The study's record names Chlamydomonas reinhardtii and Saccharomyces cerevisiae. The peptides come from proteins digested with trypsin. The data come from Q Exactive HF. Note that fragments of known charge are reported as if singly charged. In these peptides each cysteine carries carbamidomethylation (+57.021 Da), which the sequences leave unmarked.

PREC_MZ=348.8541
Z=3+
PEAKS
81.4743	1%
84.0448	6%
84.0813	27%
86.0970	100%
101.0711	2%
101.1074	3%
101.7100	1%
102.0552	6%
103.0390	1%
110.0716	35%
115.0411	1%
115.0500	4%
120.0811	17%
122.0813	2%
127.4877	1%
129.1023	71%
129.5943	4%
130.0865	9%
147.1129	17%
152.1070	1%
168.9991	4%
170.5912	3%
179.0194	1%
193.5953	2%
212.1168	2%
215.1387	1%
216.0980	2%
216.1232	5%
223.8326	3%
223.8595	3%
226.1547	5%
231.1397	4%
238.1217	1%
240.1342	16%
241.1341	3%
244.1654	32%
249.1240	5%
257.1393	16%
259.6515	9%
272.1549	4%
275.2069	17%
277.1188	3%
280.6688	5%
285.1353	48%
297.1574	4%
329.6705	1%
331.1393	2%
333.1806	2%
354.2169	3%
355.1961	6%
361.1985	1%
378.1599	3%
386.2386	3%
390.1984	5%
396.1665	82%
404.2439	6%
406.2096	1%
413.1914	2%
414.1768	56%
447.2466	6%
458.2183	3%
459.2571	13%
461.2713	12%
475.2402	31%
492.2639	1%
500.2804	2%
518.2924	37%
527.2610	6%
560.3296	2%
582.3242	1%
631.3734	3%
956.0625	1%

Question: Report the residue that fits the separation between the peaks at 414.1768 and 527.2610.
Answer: The spacing of 113.0842 matches leucine or isoleucine (L/I), whose residue mass is 113.0841.

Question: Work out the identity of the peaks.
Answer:
84.0448 imm(E-H2O)
84.0813 imm(K-NH3)
86.0970 imm(L/I)
101.1074 imm(K)
102.0552 imm(E)
110.0716 imm(H)
115.0500 int. GG
120.0811 imm(F)
129.1023 y1-H2O
129.5943 y2-NH3++
130.0865 y1-NH3
147.1129 y1
231.1397 y4++
249.1240 int. FE-CO
257.1393 a2
259.6515 y5++
275.2069 y2
277.1188 int. FE
285.1353 b2
386.2386 y3-H2O
396.1665 b3-H2O
414.1768 b3
461.2713 y4
500.2804 y5-H2O
518.2924 y5
527.2610 b4
631.3734 y6

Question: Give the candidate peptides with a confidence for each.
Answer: HFELGGEKK - 0.99

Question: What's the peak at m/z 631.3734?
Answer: m/z 631.3734, ion y6, the last 6 residues (LGGEKK), charge 1+.